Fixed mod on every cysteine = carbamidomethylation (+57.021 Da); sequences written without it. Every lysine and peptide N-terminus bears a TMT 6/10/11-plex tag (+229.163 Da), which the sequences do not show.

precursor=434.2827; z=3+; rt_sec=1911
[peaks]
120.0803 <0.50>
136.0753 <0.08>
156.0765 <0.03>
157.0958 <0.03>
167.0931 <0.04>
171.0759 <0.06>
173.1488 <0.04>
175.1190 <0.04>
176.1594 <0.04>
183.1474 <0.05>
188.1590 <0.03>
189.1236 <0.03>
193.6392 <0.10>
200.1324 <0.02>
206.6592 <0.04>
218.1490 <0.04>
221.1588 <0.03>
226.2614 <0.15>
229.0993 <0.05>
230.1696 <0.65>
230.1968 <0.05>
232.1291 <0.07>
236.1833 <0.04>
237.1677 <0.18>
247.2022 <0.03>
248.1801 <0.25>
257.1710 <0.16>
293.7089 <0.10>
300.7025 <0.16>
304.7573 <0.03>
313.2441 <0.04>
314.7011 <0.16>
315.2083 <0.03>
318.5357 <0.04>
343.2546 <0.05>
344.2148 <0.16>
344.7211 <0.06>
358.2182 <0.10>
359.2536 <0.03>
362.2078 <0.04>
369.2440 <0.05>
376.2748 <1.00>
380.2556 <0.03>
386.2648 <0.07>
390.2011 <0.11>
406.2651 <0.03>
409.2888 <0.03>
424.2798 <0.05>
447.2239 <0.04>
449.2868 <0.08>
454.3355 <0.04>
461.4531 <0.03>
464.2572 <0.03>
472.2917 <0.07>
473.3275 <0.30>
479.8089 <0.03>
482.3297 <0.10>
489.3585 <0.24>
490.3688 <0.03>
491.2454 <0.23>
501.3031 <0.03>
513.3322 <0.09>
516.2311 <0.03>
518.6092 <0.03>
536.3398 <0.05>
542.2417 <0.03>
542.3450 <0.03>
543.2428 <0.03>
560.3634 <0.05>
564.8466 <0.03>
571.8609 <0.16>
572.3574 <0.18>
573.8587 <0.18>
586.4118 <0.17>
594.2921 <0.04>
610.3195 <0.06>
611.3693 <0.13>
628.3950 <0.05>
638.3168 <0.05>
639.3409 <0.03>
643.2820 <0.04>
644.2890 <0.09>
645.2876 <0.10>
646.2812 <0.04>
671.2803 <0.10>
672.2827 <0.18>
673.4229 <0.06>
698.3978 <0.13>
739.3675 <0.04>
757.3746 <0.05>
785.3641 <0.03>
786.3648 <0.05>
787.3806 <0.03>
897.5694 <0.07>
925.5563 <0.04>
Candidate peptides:
1. RIESPLK: 0.60
Measured neutral mass: 1299.826 Da
What each peak is:
m/z 376.2748: y1+
m/z 230.1696: cleaved tag
m/z 489.3585: y2+
m/z 586.4118: y3+
m/z 314.7011: b3++
m/z 698.3978: b4-NH3+
m/z 611.3693: b3-NH3+
m/z 193.6392: b1++
m/z 358.2182: b4++
m/z 293.7089: y3++
m/z 482.3297: b2-NH3+
m/z 449.2868: y6-H2O++
m/z 897.5694: a6+
m/z 386.2648: b1+
m/z 628.3950: b3+
m/z 925.5563: b6+

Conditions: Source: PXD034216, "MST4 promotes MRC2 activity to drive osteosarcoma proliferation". The sample was prepared from Homo sapiens. Recorded for this sample: strain: SaOS-2; material: osteosarcoma cells; tmt mix: MST4 overexpression and empty vector control, three replicates each. Digestion protease: trypsin. Instrument: Orbitrap Fusion (fragmentation by HCD).